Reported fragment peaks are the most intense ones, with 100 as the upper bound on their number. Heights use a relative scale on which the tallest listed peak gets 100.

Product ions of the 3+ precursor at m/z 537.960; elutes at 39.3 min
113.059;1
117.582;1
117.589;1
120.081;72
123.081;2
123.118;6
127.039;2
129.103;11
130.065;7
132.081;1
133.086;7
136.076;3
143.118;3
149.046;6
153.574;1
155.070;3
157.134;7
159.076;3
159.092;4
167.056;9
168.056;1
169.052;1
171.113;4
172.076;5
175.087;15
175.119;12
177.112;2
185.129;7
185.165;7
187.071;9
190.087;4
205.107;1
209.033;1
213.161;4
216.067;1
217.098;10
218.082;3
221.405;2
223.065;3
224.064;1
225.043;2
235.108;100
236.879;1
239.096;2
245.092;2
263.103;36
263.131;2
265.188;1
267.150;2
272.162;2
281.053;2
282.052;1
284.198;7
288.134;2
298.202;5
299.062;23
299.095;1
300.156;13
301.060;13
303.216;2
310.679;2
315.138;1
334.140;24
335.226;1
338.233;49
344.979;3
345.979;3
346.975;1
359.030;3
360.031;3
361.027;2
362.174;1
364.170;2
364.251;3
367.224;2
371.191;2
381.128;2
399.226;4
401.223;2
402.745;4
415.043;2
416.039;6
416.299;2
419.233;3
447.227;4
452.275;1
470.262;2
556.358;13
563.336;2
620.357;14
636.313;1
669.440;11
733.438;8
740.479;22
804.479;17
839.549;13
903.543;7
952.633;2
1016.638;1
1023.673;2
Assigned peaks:
  235.108 a2
  120.081 imm. F
  263.103 b2
  334.140 int FDA
  740.479 y7-CH4SO
  804.479 y7
  620.357 y5
  839.549 y8-CH4SO
  300.156 int DAL
  556.358 y5-CH4SO
  175.119 y1
  669.440 y6-CH4SO
  733.438 y6
  903.543 y8
  284.198 int ALV
  447.227 int FDAL
  399.226 int DALV
  402.745 y7++
  416.299 y3
  952.633 y9-CH4SO
  245.092 b2-H2O
  367.224 y6++
  303.216 y2
  310.679 y5++
  563.336 y4
  1023.673 y10-CH4SO
  452.275 y8++
  1016.638 y9
  335.226 y6-CH4SO++
Hits:
1. DFFDALVALGM(ox)LKR (0.99)
PTMs: oxidation on M11 | Theoretical neutral mass: 1610.8490 Da | Cleavages seen: 10 of 13 | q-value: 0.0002

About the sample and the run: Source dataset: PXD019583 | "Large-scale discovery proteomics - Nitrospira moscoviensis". Sample species: Nitrospira moscoviensis. The protein sample was treated with trypsin for digestion. The instrument in this experiment was Q Exactive.